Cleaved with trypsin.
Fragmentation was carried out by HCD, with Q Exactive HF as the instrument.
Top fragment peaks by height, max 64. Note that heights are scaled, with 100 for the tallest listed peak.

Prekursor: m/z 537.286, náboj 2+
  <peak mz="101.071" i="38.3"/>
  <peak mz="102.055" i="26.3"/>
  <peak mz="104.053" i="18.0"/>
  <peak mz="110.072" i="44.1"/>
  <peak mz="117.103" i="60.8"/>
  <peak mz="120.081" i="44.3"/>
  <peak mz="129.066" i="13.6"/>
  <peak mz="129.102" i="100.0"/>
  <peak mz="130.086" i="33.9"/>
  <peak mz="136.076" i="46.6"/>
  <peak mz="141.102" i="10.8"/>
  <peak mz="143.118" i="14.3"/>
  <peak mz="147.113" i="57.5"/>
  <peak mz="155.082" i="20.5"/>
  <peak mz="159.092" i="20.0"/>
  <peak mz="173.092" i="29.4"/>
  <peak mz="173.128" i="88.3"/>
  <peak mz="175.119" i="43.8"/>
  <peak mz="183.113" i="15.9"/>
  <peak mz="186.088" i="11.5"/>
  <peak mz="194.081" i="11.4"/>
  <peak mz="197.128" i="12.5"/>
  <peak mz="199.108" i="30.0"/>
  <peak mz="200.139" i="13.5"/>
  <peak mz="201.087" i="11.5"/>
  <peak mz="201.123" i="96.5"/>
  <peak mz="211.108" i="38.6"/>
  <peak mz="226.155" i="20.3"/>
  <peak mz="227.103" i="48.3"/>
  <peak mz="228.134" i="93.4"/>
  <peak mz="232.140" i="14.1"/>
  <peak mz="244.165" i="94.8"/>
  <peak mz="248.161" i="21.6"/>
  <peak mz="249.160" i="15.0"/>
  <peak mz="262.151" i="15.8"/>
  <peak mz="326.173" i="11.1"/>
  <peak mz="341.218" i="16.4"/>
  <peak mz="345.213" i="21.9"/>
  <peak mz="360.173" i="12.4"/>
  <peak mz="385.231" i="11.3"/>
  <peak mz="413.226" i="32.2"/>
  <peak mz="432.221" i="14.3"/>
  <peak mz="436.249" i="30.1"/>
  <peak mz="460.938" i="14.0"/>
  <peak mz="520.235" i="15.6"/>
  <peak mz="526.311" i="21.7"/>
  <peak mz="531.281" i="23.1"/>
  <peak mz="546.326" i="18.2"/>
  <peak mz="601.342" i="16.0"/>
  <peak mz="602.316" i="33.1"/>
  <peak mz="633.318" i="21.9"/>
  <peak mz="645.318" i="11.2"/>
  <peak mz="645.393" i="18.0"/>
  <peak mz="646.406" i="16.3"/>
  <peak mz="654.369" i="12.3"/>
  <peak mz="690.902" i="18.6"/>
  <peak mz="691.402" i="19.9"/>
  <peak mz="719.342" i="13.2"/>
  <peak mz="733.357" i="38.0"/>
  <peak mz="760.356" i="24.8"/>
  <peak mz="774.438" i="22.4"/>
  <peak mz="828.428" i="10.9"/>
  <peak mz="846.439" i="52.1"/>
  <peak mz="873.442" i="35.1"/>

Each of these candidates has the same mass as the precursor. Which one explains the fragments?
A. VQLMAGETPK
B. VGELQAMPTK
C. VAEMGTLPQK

The answer is VQLMAGETPK, option A. Compare the matched b and y ions: 9 for A, 3 for B and 1 for C.

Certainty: very strong, 99%
Fragment ions: {"147.113": "y1", "244.165": "y2", "345.213": "y3", "531.281": "y5", "602.316": "y6", "733.357": "y7", "846.439": "y8", "228.134": "b2", "341.218": "b3", "129.102": "y1-H2O", "130.086": "y1-NH3", "226.155": "y2-H2O", "828.428": "y8-H2O", "211.108": "b2-NH3", "200.139": "a2", "101.071": "imm(Q)", "102.055": "imm(E)", "104.053": "imm(M)"}